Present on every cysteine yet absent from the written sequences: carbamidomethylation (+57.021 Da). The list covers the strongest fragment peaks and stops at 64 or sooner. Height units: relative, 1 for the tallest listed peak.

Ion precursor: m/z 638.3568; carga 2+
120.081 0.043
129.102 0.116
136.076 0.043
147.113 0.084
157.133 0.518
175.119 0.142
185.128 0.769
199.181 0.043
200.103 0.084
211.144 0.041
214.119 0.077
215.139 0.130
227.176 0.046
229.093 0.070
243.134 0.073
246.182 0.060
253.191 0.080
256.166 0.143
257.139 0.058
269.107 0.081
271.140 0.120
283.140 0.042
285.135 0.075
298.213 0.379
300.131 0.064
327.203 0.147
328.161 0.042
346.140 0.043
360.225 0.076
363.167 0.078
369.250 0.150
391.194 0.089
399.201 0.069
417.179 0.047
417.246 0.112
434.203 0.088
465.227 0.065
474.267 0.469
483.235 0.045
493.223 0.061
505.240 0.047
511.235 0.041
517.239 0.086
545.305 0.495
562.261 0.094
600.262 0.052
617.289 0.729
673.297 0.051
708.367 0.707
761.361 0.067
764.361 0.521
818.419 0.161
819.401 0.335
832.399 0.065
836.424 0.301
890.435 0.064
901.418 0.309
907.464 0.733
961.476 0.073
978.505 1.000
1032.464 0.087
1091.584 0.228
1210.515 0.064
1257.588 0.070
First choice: ALIAAQYAGGNVK (almost certain)
Molecular formula: C57H94N16O17 | Error: +0.6 ppm | Cleavages seen: 11 of 12 | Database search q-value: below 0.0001 | Order taken from the database: A1-L2
Explained peaks: 129.102 is y1-H2O | 136.076 is imm(Y) | 147.113 is y1 | 157.133 is a2 | 185.128 is b2 | 199.181 is int(LI-CO) | 200.103 is int(AQ) | 214.119 is int(NV) | 227.176 is int(LI) | 229.093 is int(GGN) | 246.182 is y2 | 256.166 is int(IAA) | 271.140 is int(AAQ) | 298.213 is b3 | 300.131 is int(AGGN) | 328.161 is int(GGNV) | 360.225 is y3 | 363.167 is int(AQY) | 369.250 is b4 | 417.246 is y4 | 434.203 is int(AAQY) | 474.267 is y5 | 545.305 is y6 | 708.367 is y7 | 819.401 is y8-NH3 | 836.424 is y8 | 890.435 is y9-NH3 | 907.464 is y9 | 961.476 is y10-NH3 | 978.505 is y10 | 1091.584 is y11
Apparently also in the isolation window: ELMHFPESER/2 at m/z 637.80, with 175.119 is y1 | 243.134 is b2 | 391.194 is y3 | 511.235 is b4 | 617.289 is y5 | 764.361 is y6 | 901.418 is y7 | 1032.464 is y8

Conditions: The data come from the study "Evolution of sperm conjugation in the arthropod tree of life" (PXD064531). Sample details: organism: Cuerna striata; material: spermatostyles (pooled from several males); extract: SDS-PAGE gel slice, in-gel tryptic digest; fraction: gel slice 2. Peptides were generated by digestion with trypsin. Acquired on Orbitrap Fusion Lumos.